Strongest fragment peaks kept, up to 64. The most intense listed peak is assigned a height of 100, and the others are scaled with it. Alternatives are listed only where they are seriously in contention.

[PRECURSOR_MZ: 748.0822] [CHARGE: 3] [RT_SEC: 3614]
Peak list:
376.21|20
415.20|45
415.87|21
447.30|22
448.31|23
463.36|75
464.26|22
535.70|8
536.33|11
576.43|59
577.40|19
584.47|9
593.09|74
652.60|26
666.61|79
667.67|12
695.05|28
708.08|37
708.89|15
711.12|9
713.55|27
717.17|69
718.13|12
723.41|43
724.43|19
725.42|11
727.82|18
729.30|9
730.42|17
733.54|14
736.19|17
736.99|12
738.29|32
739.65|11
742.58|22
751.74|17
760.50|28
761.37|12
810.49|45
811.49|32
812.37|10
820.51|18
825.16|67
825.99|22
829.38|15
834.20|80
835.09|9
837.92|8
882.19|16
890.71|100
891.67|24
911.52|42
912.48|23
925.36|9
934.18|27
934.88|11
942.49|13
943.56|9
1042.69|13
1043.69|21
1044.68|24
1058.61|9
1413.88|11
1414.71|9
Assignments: 376.21 -> y1 +K(+229.16), 463.36 -> y2 +S, 576.43 -> y3 +I, 723.41 -> y4 +F, 810.49 -> y5 +S, 911.52 -> y6 +T, 1058.61 -> y7 +F, 1413.88 -> y10 +IQN, 829.38 -> b5, 415.20 -> b5++, 942.49 -> b6 +I, 535.70 -> b7++ +Q, 593.09 -> b8++ +N, 666.61 -> b9++ +F, 717.17 -> b10++ +T, 760.50 -> b11++ +S, 834.20 -> b12++ +F, 890.71 -> b13++ +I, 934.18 -> b14++ or y14-H2O++, 464.26 -> y2 iso1, 577.40 -> y3 iso1, 724.43 -> y4 iso1, 912.48 -> y6 iso1, 943.56 -> b6 iso1, 1414.71 -> y10 iso1
Candidates, best first:
1) (+229.16)-QREADIQNFTSFISK(+229.16) [0.99]
Mass error: +3.9 ppm; Matched intensity: 56%; Taxon: Mus musculus; Precursor neutral mass: 2241.225 Da

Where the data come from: The sample was sourced from Mus musculus. The proteins had been digested by trypsin. The measurements used LTQ Orbitrap Velos as the mass spectrometer and CID for fragmentation. The fragment scans are low resolution (about ±0.5 m/z).